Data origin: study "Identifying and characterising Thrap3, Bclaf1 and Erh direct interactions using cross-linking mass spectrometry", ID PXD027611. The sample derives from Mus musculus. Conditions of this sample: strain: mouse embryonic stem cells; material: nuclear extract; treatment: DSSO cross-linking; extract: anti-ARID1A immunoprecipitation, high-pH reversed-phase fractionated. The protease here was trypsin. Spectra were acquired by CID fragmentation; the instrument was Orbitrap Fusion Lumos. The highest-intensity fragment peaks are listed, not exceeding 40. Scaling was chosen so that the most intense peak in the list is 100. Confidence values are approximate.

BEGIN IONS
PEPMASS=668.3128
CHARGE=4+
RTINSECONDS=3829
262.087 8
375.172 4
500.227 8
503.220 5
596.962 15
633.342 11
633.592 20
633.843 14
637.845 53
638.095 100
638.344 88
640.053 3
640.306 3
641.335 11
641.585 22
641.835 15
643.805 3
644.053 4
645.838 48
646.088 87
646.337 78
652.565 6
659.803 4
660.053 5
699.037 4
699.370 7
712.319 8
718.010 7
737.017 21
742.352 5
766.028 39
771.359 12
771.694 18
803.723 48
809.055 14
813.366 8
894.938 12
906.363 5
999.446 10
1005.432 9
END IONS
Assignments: [(894.94, "y14²⁺"), (596.96, "y14³⁺"), (718.01, "y17³⁺"), (737.02, "y18³⁺"), (766.03, "y19³⁺"), (803.72, "y20³⁺"), (262.09, "b2"), (375.17, "b3")]
Candidates, best first: {"NM(ox)LSGYAEPAHINDFMFEQQRR": "90%"}
Monoisotopic mass: 2669.2115 Da
Share of listed intensity explained: 18%
Backbone bonds with an ion: 5 of 21
Source protein: Pre-mRNA-processing factor 17 (Cdc40, Q9DC48)
Measured neutral mass: 2669.222 Da